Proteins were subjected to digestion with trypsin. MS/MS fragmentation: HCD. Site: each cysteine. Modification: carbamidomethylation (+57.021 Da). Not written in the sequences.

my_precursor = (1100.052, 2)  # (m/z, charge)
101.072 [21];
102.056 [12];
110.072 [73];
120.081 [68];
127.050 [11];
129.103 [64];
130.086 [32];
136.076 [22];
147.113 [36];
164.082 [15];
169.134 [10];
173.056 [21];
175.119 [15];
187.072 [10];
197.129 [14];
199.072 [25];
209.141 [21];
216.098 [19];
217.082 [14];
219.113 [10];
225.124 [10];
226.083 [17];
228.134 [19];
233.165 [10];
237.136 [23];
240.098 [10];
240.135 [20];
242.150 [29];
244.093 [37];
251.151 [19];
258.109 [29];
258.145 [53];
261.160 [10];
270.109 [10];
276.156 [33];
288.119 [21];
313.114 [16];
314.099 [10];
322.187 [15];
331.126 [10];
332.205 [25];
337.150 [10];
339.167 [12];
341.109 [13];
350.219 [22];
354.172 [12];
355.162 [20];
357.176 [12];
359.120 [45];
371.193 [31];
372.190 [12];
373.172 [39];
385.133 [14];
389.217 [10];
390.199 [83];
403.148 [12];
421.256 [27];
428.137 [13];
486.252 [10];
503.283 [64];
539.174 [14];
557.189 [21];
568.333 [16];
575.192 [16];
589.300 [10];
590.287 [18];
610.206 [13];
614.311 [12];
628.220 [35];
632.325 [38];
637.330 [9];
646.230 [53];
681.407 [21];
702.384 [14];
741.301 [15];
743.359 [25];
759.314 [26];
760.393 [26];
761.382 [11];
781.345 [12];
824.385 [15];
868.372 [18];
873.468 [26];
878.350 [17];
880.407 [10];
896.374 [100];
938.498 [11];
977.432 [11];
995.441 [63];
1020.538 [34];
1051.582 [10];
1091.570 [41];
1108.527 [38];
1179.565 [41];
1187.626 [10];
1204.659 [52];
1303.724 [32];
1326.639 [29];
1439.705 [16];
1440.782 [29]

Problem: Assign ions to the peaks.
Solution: 147.113 -> y1 | 276.156 -> y2 | 390.199 -> y3 | 503.283 -> y4 | 632.325 -> y5 | 873.468 -> y7 | 1020.538 -> y8 | 1091.570 -> y9 | 1204.659 -> y10 | 1303.724 -> y11 | 1440.782 -> y12 | 173.056 -> b2 | 244.093 -> b3 | 359.120 -> b4 | 575.192 -> b6 | 646.230 -> b7 | 759.314 -> b8 | 896.374 -> b9 | 995.441 -> b10 | 1108.527 -> b11 | 1179.565 -> b12 | 590.287 -> b12(2+) | 1326.639 -> b13 | 1439.705 -> b14 | 129.103 -> y1-H2O | 130.086 -> y1-NH3 | 258.145 -> y2-H2O | 372.190 -> y3-H2O | 373.172 -> y3-NH3 | 486.252 -> y4-NH3 | 614.311 -> y5-H2O | 743.359 -> y6-NH3 | 1187.626 -> y10-NH3 | 226.083 -> b3-H2O | 341.109 -> b4-H2O | 428.137 -> b5-H2O | 557.189 -> b6-H2O | 628.220 -> b7-H2O | 741.301 -> b8-H2O | 977.432 -> b10-H2O | 216.098 -> a3 | 331.126 -> a4 | 187.072 -> AD internal | 199.072 -> SE-H2O internal | 209.141 -> HV-CO internal | 217.082 -> SE internal | 219.113 -> AF internal | 228.134 -> LN internal | 233.165 -> FL-CO internal | 237.136 -> HV internal | 240.098 -> QE-H2O internal | 242.150 -> LQ internal | 251.151 -> LH internal | 258.109 -> QE internal | 261.160 -> FL internal | 270.109 -> SEA-H2O internal | 288.119 -> SEA internal | 322.187 -> ALH internal | 339.167 -> ELN-H2O internal | 350.219 -> LHV internal | 357.176 -> ELN internal | 371.193 -> LQE internal | 389.217 -> FLQ internal | 403.148 -> ADSE internal | 421.256 -> ALHV internal | 101.072 -> imm(Q) | 102.056 -> imm(E) | 110.072 -> imm(H) | 120.081 -> imm(F)

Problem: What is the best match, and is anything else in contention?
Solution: N(deam)GADSEALHVLAFLQELNEK, 99%

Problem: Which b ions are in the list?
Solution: b2, b3, b4, b6, b7, b8, b9, b10, b11, b12, b13 and b14.